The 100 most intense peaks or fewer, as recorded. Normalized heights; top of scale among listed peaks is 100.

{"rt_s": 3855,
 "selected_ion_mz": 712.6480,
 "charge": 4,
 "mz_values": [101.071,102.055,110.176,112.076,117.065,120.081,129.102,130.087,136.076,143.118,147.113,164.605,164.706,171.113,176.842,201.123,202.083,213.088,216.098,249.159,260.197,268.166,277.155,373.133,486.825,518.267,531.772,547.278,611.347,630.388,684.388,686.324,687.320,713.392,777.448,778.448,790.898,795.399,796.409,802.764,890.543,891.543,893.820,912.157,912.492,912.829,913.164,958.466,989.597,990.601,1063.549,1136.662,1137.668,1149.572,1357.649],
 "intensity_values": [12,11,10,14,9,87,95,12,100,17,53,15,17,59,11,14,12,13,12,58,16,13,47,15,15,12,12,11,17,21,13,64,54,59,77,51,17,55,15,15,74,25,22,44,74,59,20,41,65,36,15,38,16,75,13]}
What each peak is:
147.113 y1+
260.197 y2+
630.388 y6+
777.448 y7+
890.543 y8+
989.597 y9+
1136.662 y10+
912.157 y25+++
171.113 b2+
129.102 y1-H2O+
130.087 y1-NH3+
790.898 b15-H2O++
143.118 a2+
202.083 int(GGS)
216.098 int(SQ)
373.133 int(QED)
101.071 imm(Q)
102.055 imm(E)
120.081 imm(F)
778.448 y7+ isotope
891.543 y8+ isotope
912.492 y25+++ isotope
912.829 y25+++ 2nd isotope
913.164 y25+++ 3rd isotope
990.601 y9+ isotope
1137.668 y10+ isotope
Hits:
#1 LGGSQEDQIKN[+0.9840]AIDKLFVLFGAEILK, probability 30%
#2 LGGSQEDQIKNAIDKLFVLFGAEILK with an M+1 precursor, probability 25%
#3 LGGSQ[+0.9840]EDQIKNAIDKLFVLFGAEILK, probability 15%
#4 LGGSQEDQ[+0.9840]IKNAIDKLFVLFGAEILK, probability 15%
Source protein: Transaldolase (TALDO1, P37837) | Position in protein: 72-97 | Species: Homo sapiens | Measured neutral mass: 2846.563 Da

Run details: Sample source (organism): Homo sapiens. Macrophage culture supernatants separated by size-exclusion centrifugation: 100 kDa retentate (extracellular vesicles) and 10 kDa-concentrated flow-through (rest-secretome); proteins digested and analysed by LC-MS/MS on a Q Exactive. Sample conditions: material: macrophage secretome; strain: primary macrophages; method: LC-MS/MS, Q Exactive. Digested with trypsin. Fragmentation mode: HCD.